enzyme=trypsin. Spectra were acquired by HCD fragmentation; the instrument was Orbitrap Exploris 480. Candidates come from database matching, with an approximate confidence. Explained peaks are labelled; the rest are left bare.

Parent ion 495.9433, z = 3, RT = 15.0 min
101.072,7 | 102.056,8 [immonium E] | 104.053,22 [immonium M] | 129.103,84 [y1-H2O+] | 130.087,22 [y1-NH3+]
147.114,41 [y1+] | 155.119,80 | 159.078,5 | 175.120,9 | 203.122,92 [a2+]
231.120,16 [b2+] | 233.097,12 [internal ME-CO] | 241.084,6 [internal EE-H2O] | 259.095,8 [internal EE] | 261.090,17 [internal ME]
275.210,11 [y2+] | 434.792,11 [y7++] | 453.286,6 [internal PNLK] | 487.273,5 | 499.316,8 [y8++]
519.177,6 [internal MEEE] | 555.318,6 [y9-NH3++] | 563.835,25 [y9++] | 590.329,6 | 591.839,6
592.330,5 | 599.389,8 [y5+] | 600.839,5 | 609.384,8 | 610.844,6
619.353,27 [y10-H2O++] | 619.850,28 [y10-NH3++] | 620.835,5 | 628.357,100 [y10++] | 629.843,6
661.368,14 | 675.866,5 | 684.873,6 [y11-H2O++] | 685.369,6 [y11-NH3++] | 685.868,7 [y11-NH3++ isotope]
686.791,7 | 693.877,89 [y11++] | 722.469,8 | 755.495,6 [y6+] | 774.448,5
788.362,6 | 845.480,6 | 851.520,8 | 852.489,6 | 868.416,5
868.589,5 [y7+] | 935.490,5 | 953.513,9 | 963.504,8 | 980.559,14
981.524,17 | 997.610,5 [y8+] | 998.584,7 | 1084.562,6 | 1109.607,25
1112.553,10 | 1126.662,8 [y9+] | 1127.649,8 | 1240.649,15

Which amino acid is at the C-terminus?
Lysine, K.

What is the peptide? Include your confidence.
VMEEEIRPNLKK
Estimated probability: 99%

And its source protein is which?
Nitrogen fixation protein NifU (nifU, A0A4P6HJT1, Solidesulfovibrio carbinolicus), residues 215 to 226.

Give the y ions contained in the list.
y1, y2, y5, y6, y7, y8, y9, y10 and y11.

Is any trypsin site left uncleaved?
The enzyme failed to cut after K11, giving a count of 1.

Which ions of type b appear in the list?
b2.